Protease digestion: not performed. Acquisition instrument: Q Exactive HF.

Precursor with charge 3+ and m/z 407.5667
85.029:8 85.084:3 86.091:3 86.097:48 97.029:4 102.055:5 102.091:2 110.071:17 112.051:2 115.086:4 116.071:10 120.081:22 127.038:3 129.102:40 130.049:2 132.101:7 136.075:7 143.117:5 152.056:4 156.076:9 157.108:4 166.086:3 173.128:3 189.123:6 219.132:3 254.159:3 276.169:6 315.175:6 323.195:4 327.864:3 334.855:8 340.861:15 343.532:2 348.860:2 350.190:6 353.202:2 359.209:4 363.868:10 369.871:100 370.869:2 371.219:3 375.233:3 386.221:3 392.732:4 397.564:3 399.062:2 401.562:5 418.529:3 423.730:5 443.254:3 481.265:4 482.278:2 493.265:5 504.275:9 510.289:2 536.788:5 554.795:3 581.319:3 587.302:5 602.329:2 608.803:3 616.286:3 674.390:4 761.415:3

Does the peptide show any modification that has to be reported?
No, none.

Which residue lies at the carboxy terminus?
Leucine or isoleucine, L/I.

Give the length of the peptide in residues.
It has 10 residues.

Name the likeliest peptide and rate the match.
1. RRFSGLERSI: confident, 99%

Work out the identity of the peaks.
86.097 [L/I immonium]; 102.055 [E immonium]; 120.081 [F immonium]; 132.101 [y1]; 157.108 [b2^2+]; 219.132 [y2]; 359.209 [b6^2+]; 375.233 [y3]; 401.562 [precursor-H2O^3+]; 423.730 [b7^2+]; 443.254 [b3-NH3]; 493.265 [b8-NH3^2+]; 504.275 [y4]; 536.788 [b9-NH3^2+]; 587.302 [b5-NH3]; 761.415 [y7]

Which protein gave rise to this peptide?
Schlafen family member 11 (SLFN11, Q7Z7L1), residues 855 to 864 (other genes whose proteins hold it: 1).